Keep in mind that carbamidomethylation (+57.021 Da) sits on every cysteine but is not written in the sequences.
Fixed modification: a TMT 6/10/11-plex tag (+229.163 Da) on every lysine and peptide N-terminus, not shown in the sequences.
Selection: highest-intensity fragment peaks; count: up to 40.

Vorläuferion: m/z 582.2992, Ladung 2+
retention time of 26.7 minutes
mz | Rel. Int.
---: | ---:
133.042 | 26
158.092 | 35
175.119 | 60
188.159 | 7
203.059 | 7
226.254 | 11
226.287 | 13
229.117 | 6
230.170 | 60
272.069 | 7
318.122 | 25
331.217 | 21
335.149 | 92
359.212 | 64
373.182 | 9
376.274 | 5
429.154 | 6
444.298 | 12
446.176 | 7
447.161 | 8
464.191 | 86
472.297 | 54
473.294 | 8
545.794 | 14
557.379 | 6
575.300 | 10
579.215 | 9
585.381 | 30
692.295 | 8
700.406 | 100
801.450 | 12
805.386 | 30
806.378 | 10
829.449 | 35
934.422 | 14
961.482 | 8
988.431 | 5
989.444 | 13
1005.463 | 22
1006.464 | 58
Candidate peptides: {"EIIDECR": "near certain, 99%"}
Mods: only the fixed ones | Chemical formula: C45[13C]4H83N12[15N]O17S | Calculated mass: 1162.5855 Da | Precursor error: -1.4 ppm | Intensity explained: 78% | Protein: Mixed lineage kinase domain-like protein (MLKL, Q8NB16) | Protein positions: 443-449
Ion assignments: 700.406 [b4]; 335.149 [y2]; 464.191 [y3]; 359.212 [b1]; 175.119 [y1]; 230.170 [intact tag]; 472.297 [b2]; 158.092 [y1-NH3]; 829.449 [b5]; 585.381 [b3]; 805.386 [y6]; 133.042 [C(cam) immonium]; 318.122 [y2-NH3]; 331.217 [a1]; 801.450 [a5]; 444.298 [a2]; 579.215 [y4]; 447.161 [y3-NH3]; 692.295 [y5]; 446.176 [y3-H2O]; 557.379 [a3]; 229.117 [internal ID]

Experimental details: Source organism: Homo sapiens. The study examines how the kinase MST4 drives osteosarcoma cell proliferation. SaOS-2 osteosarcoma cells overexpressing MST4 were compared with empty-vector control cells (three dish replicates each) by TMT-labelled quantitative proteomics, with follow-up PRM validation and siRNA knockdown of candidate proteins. Sample conditions: strain: SaOS-2; material: osteosarcoma cells; tmt mix: MST4 overexpression and empty vector control, three replicates each. The proteins were cleaved with trypsin. MS instrument: Orbitrap Fusion | fragmentation: HCD.